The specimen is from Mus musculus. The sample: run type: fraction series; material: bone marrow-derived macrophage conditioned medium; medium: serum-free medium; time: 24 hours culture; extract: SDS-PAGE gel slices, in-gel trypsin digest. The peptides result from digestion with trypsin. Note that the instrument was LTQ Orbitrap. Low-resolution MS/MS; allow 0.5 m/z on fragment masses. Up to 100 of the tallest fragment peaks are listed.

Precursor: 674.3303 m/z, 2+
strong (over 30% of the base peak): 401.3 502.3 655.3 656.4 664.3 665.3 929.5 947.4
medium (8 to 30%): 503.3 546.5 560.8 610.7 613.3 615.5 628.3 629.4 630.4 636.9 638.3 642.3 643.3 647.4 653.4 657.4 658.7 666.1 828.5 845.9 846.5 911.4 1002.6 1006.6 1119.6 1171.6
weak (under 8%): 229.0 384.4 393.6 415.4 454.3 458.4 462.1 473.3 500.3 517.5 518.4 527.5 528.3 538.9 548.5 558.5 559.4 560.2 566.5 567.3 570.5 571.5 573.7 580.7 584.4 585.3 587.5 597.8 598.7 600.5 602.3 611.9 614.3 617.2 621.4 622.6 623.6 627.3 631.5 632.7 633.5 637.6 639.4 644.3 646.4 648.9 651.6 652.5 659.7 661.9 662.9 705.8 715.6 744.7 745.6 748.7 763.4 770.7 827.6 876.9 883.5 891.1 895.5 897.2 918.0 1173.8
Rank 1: EVIDM[+15.9949]ELTPER, probability 0.99
Mods: oxidation on M5
Molecular formula: C56H94N14O22S
Calculated monoisotopic mass: 1346.6388 Da
Error: +5.4 ppm
Cleavages seen: 6 of 10
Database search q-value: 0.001
Source protein: E3 ubiquitin-protein ligase RNF213 (Rnf213, E9Q555)
Position in protein: 2098-2108
Species: Mus musculus
Measured neutral mass: 1346.646 Da
Stretches of unproven order: E1-V2, D4-E6, P9-E10
Assigned peaks:
mz,ion
401.3,y3
502.3,y4
503.3,y4 M+1
615.5,y5
828.5,b7-18
846.5,b7
929.5,b8-18
947.4,b8
1006.6,y8
1119.6,y9
1173.8,b10